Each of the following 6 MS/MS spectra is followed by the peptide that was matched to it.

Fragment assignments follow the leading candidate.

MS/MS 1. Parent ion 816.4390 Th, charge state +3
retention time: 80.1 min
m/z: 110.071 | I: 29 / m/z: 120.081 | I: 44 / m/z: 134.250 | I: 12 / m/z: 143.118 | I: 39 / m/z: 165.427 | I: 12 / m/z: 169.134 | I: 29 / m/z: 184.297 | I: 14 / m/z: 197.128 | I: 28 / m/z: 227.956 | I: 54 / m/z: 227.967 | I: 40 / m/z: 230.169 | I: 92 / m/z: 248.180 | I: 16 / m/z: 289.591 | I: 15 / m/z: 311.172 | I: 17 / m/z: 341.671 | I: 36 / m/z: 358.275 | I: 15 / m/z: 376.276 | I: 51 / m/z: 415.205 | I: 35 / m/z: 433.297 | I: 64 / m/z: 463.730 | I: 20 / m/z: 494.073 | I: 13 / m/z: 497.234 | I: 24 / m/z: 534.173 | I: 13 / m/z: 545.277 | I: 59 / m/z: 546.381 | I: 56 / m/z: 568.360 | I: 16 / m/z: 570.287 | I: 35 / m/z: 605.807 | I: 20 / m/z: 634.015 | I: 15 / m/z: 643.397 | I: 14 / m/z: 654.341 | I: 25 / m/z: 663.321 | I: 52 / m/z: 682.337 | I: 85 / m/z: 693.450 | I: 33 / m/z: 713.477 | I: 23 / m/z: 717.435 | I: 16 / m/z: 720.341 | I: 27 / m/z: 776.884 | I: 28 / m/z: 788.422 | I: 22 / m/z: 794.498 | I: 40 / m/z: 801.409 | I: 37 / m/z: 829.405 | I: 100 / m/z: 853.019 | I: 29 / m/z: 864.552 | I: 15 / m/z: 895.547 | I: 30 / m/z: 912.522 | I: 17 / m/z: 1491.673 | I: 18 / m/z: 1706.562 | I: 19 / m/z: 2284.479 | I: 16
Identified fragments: imm(H) (110.07), imm(F) (120.08), int(PV-CO) (169.13), int(PV) (197.13), whole tag (230.17), int(PVN) (311.17), b4++ (341.67), y1 (376.28), b5++ (415.21), y2 (433.30), b6++ (463.73), int(PVNAD) (497.23), b3 (545.28), y3 (546.38), b8++ (570.29), b9++ (605.81), a4 (654.34), b10++ (663.32), b4 (682.34), y4 (693.45), b11++ (720.34), b12++ (776.88), y5 (794.50), a5 (801.41), b5 (829.41), y6 (895.55)
Proposed sequence: (tmt)-EGEHFPVNADNLTTFLGK(tmt)
Confidence: confident, 99%
Mods: a TMT 6/10/11-plex tag on the N-terminus and a TMT 6/10/11-plex tag on K18; Mass error: +2.2 ppm; Explained intensity: 70%; Bonds covered: 14 of 17; Observed mass: 2446.295 Da

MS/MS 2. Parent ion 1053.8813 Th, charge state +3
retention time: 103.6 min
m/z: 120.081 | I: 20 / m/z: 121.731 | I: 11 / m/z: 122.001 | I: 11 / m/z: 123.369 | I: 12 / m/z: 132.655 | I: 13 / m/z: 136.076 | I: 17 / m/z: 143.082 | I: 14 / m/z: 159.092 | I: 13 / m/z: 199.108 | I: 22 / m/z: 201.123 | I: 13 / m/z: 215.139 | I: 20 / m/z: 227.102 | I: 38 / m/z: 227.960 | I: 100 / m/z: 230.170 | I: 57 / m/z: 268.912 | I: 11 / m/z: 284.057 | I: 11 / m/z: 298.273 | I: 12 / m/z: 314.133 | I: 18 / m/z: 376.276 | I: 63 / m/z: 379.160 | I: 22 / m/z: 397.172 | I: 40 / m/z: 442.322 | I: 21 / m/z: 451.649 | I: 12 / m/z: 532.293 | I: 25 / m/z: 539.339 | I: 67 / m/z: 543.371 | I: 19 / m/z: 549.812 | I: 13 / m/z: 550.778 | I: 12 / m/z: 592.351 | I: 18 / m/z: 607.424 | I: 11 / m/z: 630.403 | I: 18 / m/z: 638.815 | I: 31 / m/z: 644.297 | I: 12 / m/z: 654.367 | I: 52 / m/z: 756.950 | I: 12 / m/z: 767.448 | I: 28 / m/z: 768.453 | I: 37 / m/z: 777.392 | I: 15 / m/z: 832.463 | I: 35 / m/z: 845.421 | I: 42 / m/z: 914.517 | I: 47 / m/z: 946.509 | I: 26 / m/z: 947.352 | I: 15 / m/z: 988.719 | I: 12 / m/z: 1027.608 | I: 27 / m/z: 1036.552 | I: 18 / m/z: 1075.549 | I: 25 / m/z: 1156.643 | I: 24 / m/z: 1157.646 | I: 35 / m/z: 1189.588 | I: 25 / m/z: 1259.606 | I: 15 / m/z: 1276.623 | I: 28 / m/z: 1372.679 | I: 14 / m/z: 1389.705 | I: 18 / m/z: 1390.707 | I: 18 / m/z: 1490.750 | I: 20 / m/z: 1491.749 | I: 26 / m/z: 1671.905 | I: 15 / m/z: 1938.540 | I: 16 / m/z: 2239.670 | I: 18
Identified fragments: imm(F) (120.08), imm(Y) (136.08), int(TP) (199.11), int(SL) (201.12), int(LT) (215.14), int(PE) (227.10), whole tag (230.17), int(PES) (314.13), y1 (376.28), b2 (442.32), y2 (539.34), b3 (543.37), b4 (630.40), y3 (654.37), y4 (767.45), b6 (832.46), y5 (914.52), b7 (946.51), y6 (1027.61), b8 (1075.55), y7 (1156.64), y7 iso1 (1157.65), b9 (1189.59), b10-NH3 (1259.61), b10 (1276.62), b11-NH3 (1372.68), b11 (1389.71), b11 iso1 (1390.71), b12 (1490.75), b12 iso1 (1491.75)
Proposed sequence: (tmt)-VLTSSDNENSLTPESTVELFLDYK(tmt)
Confidence: confident, 99%
Mods: a TMT 6/10/11-plex tag on the N-terminus and a TMT 6/10/11-plex tag on K24; Mass error: -1.8 ppm; Explained intensity: 59%; Bonds covered: 17 of 23; Observed mass: 3158.622 Da

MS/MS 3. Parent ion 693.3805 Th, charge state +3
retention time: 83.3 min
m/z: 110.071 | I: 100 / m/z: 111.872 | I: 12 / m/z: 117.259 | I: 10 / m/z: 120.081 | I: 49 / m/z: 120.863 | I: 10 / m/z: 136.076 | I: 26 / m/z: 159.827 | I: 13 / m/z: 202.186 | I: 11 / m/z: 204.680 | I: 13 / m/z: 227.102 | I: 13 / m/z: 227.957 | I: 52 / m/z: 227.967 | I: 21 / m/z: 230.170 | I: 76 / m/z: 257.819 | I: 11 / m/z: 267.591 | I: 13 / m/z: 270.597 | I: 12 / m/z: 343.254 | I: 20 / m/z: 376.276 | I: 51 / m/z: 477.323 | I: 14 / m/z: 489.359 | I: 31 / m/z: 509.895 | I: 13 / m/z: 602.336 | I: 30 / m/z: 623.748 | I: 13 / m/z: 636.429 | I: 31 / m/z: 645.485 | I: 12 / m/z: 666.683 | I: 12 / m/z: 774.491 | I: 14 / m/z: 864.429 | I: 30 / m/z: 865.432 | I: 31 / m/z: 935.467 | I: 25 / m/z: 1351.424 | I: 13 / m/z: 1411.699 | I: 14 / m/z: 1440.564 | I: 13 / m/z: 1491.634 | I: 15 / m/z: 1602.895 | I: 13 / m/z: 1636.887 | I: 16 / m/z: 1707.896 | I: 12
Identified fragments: imm(H) (110.07), imm(F) (120.08), whole tag (230.17), y1 (376.28), y2 (489.36), b4 (602.34), y3 (636.43), b6 (864.43), b6 iso1 (865.43), b7 (935.47)
Proposed sequence: (tmt)-SGIDFDALEQHFIK(tmt)
Confidence: probable, 90%
Mods: a TMT 6/10/11-plex tag on the N-terminus and a TMT 6/10/11-plex tag on K14; Mass error: -2.6 ppm; Explained intensity: 52%; Bonds covered: 6 of 13; Observed mass: 2077.120 Da

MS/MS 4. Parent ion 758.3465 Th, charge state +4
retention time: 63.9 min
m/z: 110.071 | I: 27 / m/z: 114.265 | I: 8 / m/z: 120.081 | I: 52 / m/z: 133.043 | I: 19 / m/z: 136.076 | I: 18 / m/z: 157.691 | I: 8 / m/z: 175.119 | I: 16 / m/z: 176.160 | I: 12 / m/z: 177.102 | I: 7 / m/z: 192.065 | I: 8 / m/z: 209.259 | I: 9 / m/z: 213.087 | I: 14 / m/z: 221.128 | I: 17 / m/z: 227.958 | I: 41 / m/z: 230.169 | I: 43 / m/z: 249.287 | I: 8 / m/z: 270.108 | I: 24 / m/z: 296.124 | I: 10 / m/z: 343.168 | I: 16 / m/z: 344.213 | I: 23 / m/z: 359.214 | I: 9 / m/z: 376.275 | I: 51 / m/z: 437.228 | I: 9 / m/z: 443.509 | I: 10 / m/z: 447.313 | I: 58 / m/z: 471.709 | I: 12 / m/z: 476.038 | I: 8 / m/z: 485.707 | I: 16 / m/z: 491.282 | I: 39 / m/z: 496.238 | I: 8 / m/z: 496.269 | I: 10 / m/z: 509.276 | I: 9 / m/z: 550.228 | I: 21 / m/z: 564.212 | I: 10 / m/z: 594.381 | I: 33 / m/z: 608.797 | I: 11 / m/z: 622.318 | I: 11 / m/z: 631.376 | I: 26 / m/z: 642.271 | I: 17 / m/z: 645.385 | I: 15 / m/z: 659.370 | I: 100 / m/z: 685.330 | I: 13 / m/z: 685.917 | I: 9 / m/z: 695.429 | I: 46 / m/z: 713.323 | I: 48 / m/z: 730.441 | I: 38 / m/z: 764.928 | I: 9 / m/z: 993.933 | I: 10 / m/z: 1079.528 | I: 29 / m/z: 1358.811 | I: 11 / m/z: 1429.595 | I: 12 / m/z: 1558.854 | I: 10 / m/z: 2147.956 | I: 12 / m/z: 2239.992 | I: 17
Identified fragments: imm(H) (110.07), imm(F) (120.08), imm(C(cam)) (133.04), whole tag (230.17), int(PDG) (270.11), y1 (376.28), y2 (447.31), b6++ (485.71), b2 (496.27), b7++ (550.23), y3 (594.38), b9-H2O++ (642.27), a4 (685.33), y4 (695.43), b4 (713.32), b10 (1429.60)
Proposed sequence: (tmt)-HEGC(cam)PC(cam)ETTQFGC(cam)C(cam)PDGLTFAK(tmt)
Confidence: probable, 90%
Mods: a TMT 6/10/11-plex tag on the N-terminus, carbamidomethylation on C4, carbamidomethylation on C6, carbamidomethylation on C13, carbamidomethylation on C14 and a TMT 6/10/11-plex tag on K22; Mass error: +0.8 ppm; Explained intensity: 43%; Bonds covered: 9 of 21; Observed mass: 3029.357 Da

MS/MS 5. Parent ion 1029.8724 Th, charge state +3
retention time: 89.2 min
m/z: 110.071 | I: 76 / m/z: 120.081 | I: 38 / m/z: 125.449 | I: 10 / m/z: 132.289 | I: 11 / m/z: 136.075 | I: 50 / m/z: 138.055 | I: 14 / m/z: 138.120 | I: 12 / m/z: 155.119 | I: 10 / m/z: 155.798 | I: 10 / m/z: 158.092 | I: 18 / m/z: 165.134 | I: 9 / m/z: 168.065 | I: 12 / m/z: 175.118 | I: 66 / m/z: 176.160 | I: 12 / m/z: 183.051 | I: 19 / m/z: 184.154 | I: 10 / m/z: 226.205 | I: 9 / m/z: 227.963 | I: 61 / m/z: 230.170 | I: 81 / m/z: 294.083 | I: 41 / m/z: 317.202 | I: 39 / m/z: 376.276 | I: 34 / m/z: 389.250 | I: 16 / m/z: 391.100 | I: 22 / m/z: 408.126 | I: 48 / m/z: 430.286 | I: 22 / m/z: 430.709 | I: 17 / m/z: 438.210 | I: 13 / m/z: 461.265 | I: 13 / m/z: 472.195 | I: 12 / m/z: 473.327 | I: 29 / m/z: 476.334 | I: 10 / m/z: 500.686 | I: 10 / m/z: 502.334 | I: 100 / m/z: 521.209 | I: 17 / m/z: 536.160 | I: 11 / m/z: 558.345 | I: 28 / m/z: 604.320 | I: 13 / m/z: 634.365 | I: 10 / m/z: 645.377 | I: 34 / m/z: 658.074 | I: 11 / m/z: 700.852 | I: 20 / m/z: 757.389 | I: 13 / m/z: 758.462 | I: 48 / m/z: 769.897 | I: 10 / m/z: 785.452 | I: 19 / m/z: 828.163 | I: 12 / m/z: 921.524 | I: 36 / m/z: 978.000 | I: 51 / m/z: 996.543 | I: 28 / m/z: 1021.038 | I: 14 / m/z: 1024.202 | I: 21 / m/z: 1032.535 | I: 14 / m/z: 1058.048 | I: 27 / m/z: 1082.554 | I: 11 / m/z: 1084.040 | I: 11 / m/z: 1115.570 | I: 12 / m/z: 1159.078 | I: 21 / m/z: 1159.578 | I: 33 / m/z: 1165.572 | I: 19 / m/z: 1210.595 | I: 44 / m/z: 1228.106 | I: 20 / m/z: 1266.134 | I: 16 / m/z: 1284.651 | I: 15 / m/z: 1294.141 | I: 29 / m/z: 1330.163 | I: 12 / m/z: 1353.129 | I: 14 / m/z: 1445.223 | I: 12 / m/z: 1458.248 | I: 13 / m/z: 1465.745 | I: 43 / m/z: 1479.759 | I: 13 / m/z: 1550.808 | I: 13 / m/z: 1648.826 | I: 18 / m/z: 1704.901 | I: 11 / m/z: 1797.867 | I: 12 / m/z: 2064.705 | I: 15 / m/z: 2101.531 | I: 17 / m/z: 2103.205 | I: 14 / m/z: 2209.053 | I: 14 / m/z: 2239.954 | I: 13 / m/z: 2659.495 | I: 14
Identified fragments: imm(Y) (136.08), y1-NH3 (158.09), y1 (175.12), whole tag (230.17), b1 (317.20), y3 (389.25), b2 (430.29), y4 (502.33), b3 (558.35), b4 (645.38), b5 (758.46), y7 (785.45), b6 (921.52), y9 (996.54), p-NH3+++ (1024.20), y20++ (1084.04), y21++ (1165.57), b8 (1210.60), b11 (1479.76), b12 (1550.81), y16-NH3 (1648.83)
Proposed sequence: (tmt)-SLQSLYC(cam)ELVGASPSNRPNPADIITR
Confidence: confident, 99%
Mods: a TMT 6/10/11-plex tag on the N-terminus and carbamidomethylation on C7; Mass error: -2.2 ppm; Explained intensity: 39%; Bonds covered: 14 of 25; Observed mass: 3086.595 Da

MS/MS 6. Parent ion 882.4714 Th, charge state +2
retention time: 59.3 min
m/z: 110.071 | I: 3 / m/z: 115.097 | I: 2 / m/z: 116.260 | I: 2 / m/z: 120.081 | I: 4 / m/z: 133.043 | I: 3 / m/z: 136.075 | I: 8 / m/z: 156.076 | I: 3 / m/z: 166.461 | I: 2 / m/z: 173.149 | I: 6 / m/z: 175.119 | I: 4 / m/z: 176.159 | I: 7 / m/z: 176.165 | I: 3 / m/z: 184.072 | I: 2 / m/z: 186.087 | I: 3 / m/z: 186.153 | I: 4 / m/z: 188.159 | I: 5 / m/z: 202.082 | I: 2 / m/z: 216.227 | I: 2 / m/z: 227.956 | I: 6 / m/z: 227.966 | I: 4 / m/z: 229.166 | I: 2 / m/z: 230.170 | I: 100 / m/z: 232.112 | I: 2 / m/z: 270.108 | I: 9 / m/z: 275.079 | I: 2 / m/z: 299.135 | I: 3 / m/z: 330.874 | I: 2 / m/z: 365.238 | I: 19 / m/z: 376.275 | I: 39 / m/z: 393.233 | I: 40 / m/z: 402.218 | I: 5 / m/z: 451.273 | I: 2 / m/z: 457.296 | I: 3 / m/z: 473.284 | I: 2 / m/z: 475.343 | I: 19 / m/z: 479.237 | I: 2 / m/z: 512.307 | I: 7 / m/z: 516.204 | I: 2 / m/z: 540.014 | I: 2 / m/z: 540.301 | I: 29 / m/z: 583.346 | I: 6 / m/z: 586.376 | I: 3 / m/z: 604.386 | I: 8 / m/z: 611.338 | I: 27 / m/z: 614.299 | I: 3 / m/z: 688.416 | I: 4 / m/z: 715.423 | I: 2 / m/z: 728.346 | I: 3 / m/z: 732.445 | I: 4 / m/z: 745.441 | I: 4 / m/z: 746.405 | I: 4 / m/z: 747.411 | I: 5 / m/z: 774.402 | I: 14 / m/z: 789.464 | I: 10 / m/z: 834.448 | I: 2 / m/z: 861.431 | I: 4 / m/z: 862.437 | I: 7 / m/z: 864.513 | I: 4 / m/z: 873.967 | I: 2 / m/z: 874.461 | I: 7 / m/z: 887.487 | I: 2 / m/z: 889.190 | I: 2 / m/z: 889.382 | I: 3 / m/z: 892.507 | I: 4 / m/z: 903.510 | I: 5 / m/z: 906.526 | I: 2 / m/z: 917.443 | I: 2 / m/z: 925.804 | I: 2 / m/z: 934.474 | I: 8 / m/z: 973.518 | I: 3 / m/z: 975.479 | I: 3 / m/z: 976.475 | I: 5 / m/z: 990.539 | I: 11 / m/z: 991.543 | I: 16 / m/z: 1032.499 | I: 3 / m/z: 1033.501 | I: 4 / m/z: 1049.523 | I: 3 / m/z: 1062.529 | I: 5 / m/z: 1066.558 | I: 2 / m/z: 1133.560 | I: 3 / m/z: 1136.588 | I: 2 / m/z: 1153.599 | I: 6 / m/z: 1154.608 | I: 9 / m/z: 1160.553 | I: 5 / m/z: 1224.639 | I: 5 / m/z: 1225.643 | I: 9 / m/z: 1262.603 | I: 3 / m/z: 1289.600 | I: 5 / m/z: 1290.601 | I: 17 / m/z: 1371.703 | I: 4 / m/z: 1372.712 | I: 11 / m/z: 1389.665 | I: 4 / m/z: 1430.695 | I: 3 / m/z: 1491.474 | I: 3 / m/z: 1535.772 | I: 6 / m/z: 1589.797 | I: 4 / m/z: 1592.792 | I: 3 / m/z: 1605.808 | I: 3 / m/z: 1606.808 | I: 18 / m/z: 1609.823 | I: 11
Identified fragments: imm(F) (120.08), imm(Y) (136.08), int(SN-H2O) (184.07), int(GQ) (186.09), int(SN) (202.08), whole tag (230.17), a1 (365.24), y1 (376.28), b1 (393.23), y2 (475.34), a2 (512.31), b2 (540.30), a3 (583.35), y3-H2O (586.38), y3 (604.39), b3 (611.34), y4-NH3 (715.42), y4 (732.45), a4 (746.41), b4 (774.40), y5 (789.46), b5 (861.43), y6 (903.51), y7-NH3 (973.52), b6 (975.48), y7 (990.54), b7 (1032.50), y8 (1153.60), b8 (1160.55), y9 (1224.64), b9 (1289.60), y10 (1371.70)
Proposed sequence: (tmt)-YFAYSNGQEVK(tmt)
Confidence: confident, 99%
Mods: a TMT 6/10/11-plex tag on the N-terminus and a TMT 6/10/11-plex tag on K11; Mass error: -0.8 ppm; Explained intensity: 57%; Bonds covered: 10 of 10; Observed mass: 1762.928 Da

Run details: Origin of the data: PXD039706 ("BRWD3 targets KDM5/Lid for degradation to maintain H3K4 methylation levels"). The sample comes from Drosophila melanogaster. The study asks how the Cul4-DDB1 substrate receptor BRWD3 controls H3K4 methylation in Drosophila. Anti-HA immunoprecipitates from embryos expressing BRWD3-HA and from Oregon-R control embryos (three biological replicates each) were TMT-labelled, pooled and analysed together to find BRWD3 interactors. Recorded for this sample: material: embryos; time: 18-24 h after egg laying; extract: anti-HA immunoprecipitation; mixed conditions: BRWD3-HA IP and Oregon-R control IP, 3 replicates each. The peptides result from digestion with trypsin. These are HCD spectra acquired on Orbitrap Fusion.